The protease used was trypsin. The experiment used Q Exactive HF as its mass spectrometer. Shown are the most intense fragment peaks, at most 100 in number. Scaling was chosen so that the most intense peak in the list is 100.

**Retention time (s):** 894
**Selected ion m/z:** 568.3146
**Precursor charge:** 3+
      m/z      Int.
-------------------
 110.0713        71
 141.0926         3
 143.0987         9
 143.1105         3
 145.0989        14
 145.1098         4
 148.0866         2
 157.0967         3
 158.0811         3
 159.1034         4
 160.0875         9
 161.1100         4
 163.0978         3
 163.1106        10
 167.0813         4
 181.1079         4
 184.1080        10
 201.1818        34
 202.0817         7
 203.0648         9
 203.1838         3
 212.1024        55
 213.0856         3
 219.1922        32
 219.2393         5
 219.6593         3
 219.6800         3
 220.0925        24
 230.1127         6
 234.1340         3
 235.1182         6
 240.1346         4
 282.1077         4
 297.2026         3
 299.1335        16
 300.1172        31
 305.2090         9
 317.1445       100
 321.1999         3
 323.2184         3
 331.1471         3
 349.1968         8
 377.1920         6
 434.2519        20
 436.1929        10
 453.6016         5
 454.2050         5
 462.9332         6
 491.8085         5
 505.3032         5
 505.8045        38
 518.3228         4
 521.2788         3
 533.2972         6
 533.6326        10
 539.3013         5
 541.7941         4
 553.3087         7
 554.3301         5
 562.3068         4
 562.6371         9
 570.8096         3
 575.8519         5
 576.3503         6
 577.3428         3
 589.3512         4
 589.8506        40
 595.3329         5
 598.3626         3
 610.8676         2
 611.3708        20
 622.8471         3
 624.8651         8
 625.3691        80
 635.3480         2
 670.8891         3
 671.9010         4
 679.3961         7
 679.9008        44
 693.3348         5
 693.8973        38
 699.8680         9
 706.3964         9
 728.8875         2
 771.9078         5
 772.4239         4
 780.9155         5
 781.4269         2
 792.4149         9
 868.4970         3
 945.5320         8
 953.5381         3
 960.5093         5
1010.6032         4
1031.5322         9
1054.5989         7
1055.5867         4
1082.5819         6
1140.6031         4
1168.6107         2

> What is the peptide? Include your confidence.
[+304.2054]-ESGK[+304.2054]PAAHPNS
Certainty: 0.99

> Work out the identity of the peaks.
110.0713 [imm. H], 184.1080 [int(PN-CO)], 202.0817 [y2-H2O], 203.0648 [y2-NH3], 212.1024 [int(PN)], 220.0925 [y2], 235.1182 [int(HP)], 240.1346 [int(PAA)], 299.1335 [y3-H2O], 300.1172 [y3-NH3], 305.2090 [intact tag], 317.1445 [y3], 377.1920 [int(PAAH)], 434.2519 [b1], 436.1929 [y4-H2O], 454.2050 [y4], 505.8045 [b4++], 521.2788 [b2], 554.3301 [b5++], 562.3068 [parent-H2O+++], 562.6371 [parent-NH3+++], 589.8506 [b6++], 625.3691 [b7++], 635.3480 [y10++], 693.3348 [y7], 693.8973 [b8++], 1010.6032 [b4]

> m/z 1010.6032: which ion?
For m/z 1010.6032, the assignment is b4: the first 4 residues (ESGK), charge 1+.

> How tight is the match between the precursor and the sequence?
That is an error of -2.3 ppm, since the calculated m/z is 568.3159.